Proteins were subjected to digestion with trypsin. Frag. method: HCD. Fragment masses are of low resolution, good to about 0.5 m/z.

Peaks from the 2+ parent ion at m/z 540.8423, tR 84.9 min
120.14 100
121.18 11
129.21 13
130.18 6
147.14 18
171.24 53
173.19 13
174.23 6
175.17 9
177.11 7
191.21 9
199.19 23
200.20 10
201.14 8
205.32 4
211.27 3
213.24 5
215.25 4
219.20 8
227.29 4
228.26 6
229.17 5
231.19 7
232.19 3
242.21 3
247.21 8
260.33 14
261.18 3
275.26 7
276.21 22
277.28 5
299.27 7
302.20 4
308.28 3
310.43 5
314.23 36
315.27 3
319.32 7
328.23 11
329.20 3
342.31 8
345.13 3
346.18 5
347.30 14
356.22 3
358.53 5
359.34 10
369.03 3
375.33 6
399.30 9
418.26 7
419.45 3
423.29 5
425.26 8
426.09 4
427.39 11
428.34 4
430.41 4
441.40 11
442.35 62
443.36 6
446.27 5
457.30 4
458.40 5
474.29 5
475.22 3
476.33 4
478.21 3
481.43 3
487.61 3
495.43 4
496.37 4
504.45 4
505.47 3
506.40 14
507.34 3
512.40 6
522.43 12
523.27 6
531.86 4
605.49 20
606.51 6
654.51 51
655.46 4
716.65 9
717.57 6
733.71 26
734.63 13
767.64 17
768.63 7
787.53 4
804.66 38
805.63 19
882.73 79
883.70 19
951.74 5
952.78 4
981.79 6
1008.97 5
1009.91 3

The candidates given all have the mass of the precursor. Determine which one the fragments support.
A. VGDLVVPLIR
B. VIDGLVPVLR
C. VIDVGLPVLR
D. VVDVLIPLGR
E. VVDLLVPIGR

E, namely VVDLLVPIGR.

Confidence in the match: 99%
Peak assignments: 882.73 = y8+, 442.35 = y4+, 171.24 = a2+, 654.51 = y6+, 314.23 = b3+, 199.19 = b2+, 883.70 = y8+ M+1, 767.64 = y7+, 522.43 = b5-H2O+, 427.39 = b4+, 328.23 = y3-NH3+, 399.30 = a4+, 175.17 = y1+, 768.63 = y7+ M+1, 443.36 = y4+ M+1, 428.34 = b4+ M+1, 655.46 = y6+ M+1, 232.19 = y2+